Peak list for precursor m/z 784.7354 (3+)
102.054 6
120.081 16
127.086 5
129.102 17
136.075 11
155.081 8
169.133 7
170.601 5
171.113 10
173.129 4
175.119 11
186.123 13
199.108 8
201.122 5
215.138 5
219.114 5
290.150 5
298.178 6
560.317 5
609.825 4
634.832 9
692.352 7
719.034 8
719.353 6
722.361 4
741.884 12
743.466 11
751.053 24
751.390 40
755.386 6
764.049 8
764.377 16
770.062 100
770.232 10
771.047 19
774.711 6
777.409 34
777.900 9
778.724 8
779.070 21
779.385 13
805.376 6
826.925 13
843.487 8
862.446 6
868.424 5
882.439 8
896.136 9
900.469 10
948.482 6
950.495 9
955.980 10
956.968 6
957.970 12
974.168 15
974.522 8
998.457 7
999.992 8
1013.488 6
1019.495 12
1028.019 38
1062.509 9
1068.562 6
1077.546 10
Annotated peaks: nothing assigned
Best match: no confident match
Neutral mass: 2351.184 Da

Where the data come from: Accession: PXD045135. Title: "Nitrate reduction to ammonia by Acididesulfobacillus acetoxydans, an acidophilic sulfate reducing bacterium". Biological source: Acididesulfobacillus acetoxydans. Protein cleavage by trypsin. Instrument = Orbitrap Exploris 480; fragmentation = HCD.